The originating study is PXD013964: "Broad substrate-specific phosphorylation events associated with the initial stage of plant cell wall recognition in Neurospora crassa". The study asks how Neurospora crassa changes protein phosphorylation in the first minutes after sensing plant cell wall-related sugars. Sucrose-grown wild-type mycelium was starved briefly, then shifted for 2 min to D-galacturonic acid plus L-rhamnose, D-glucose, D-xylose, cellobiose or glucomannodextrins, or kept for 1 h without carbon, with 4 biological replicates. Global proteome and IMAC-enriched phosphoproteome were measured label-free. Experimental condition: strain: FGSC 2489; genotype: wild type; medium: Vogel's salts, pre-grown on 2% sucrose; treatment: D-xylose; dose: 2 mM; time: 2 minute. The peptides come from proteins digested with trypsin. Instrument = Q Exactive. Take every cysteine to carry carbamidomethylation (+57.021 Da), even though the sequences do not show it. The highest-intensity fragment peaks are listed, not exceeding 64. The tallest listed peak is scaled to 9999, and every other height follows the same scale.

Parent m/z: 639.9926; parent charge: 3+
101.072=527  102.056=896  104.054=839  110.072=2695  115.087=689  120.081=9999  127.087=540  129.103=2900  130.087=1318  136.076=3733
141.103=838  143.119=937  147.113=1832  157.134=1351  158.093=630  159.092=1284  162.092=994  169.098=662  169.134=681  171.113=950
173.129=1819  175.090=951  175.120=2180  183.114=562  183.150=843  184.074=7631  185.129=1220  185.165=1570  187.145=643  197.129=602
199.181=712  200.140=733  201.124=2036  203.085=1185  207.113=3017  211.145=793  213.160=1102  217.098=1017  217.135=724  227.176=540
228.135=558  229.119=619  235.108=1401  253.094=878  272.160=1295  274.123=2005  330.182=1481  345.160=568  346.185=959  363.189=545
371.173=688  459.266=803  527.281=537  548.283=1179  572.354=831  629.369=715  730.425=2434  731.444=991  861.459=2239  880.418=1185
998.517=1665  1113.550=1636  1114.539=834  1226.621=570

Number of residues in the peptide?
The peptide has 18 residues.

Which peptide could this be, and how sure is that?
FSLAMAAIDHMTGILGNR - 0.99

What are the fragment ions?
* 175.12 = y1
* 346.19 = y3
* 459.27 = y4
* 572.35 = y5
* 629.37 = y6
* 730.43 = y7
* 861.46 = y8
* 998.52 = y9
* 1113.55 = y10
* 1226.62 = y11
* 235.11 = b2
* 158.09 = y1-NH3
* 217.10 = b2-H2O
* 330.18 = b3-H2O
* 207.11 = a2
* 272.16 = int SLA
* 274.12 = int AMA
* 345.16 = int AMAA
* 104.05 = imm M
* 110.07 = imm H
* 120.08 = imm F